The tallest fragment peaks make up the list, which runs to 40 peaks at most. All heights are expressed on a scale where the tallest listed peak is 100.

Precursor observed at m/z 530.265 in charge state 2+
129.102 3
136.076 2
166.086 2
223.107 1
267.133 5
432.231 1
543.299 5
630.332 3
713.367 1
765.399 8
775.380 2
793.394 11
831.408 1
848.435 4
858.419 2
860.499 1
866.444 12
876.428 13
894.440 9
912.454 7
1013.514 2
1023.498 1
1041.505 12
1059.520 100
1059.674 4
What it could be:
#1 SRNGKSYTF [99%]
Mods: none; Chemical formula: C46H70N14O15; Calculated monoisotopic mass: 1058.5145 Da; Share of listed intensity explained: 80%; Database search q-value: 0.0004; Order taken from the database: S1-K5
Ion assignments:
166.086,y1
267.133,y2
543.299,b5
630.332,b6
793.394,b7
894.440,b8
775.380,b7-H2O
876.428,b8-H2O
765.399,a7
866.444,a8
1059.520,p
136.076,immonium Y

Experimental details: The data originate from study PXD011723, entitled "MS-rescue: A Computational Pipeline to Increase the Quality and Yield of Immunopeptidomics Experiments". The sample was taken from Homo sapiens. Immunopeptidomics of the Jurkat T-cell leukemia line, in which HLA class I peptides were isolated after cell lysis with different detergents at concentrations above or below their critical micelle concentration. The data serve to test a computational pipeline that refines peptide-spectrum assignment using the HLA allele binding specificities of the cell line. Digestion protocol: none (no protease). The data come from Orbitrap Fusion Lumos.